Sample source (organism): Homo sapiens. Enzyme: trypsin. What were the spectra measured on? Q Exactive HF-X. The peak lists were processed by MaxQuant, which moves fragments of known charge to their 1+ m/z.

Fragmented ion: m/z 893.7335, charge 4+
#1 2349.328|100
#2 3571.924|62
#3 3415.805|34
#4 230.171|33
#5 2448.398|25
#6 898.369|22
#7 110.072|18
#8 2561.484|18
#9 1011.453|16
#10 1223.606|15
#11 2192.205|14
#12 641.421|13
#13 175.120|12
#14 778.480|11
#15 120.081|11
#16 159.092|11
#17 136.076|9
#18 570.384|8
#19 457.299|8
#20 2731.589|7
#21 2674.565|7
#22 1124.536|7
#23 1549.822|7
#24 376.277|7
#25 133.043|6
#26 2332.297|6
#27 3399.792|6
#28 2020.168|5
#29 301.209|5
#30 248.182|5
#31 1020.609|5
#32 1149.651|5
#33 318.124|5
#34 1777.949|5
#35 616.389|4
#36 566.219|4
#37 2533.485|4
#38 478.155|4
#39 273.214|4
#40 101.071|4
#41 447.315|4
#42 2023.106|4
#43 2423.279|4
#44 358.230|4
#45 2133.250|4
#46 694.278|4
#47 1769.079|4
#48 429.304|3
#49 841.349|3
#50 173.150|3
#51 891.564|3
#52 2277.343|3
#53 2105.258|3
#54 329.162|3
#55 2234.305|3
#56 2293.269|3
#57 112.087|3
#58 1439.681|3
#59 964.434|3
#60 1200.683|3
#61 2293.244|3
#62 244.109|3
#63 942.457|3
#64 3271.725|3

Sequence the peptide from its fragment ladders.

At charge 4+, a precursor m/z of 893.7335 gives a neutral mass of 3570.905 Da.

The y series goes from the C-terminus, and its starting value is water plus a proton (19.018):
y1 175.120: +156.102 = R
y? 566.219: +391.099 = an open gap
y? 694.278: +128.059 = Q
y? 841.349: +147.071 = F
y? 898.369: +57.020 = G
y? 1011.453: +113.084 = L/I
y? 1124.536: +113.083 = L/I
y? 1223.606: +99.070 = V
y? 1439.681: +216.075 = a gap that fits D + T, or E + S (order open)
y? 2023.106: +583.425 = an open gap
y? 2423.279: +400.173 = an open gap
y? 3271.725: +848.446 = an open gap
The whole peptide (MH+) lies 300.19 above the last y ion, matching A with the terminal +229.16

In the b series, reading runs from the N-terminus and begins at a proton (1.007):
b1 301.209: +300.202 = A with the terminal +229.16
b2 358.230: +57.021 = G
b3 457.299: +99.069 = V
b4 570.384: +113.085 = L/I
b5 641.421: +71.037 = A
b6 778.480: +137.059 = H
b7 891.564: +113.084 = L/I
b8 1020.609: +129.045 = E
b9 1149.651: +129.042 = E
b? 1549.822: +400.171 = an open gap
b? 2020.168: +470.346 = a gap that fits K(+229.16) + L/I (order open)
b? 2133.250: +113.082 = L/I
b? 2234.305: +101.055 = T
b? 2349.328: +115.023 = D
b? 2448.398: +99.070 = V
b? 2561.484: +113.086 = L/I
b? 2674.565: +113.081 = L/I
b? 2731.589: +57.024 = G

Partial sequence: (tmt)-AGVLAHLEE<gap 400.171><gap 470.346>LTDVLLGFQ<gap 391.099>R. I and L are not distinguished.

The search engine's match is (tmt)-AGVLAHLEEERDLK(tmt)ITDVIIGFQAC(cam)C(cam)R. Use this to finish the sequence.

400.171 = ERD (calculated 400.171)
470.346 = LK(tmt) (calculated 470.342)
391.099 = AC(cam)C(cam) (calculated 391.098)
Total: 3570.906 Da calculated, 3570.905 Da from the precursor.

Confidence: 0.99
Peak labels: 175.12 y1, 566.22 y4, 694.28 y5, 841.35 y6, 898.37 y7, 1011.45 y8, 1124.54 y9, 1223.61 y10, 1439.68 y12, 2023.11 y15, 2423.28 y18, 3271.73 y26, 301.21 b1, 358.23 b2, 457.30 b3, 570.38 b4, 641.42 b5, 778.48 b6, 891.56 b7, 1020.61 b8, 1149.65 b9, 1549.82 b12, 2020.17 b14, 2133.25 b15, 2234.31 b16, 2349.33 b17, 2448.40 b18, 2561.48 b19, 2674.57 b20, 2731.59 b21, 318.12 y2-NH3, 478.16 y3-NH3, 2332.30 b17-NH3, 273.21 a1, 429.30 a3, 2105.26 a15, 2533.49 a19, 3571.92 p, 101.07 imm. Q, 110.07 imm. H, 112.09 imm. R-NH3, 120.08 imm. F, 133.04 imm. C(cam), 230.17 intact tag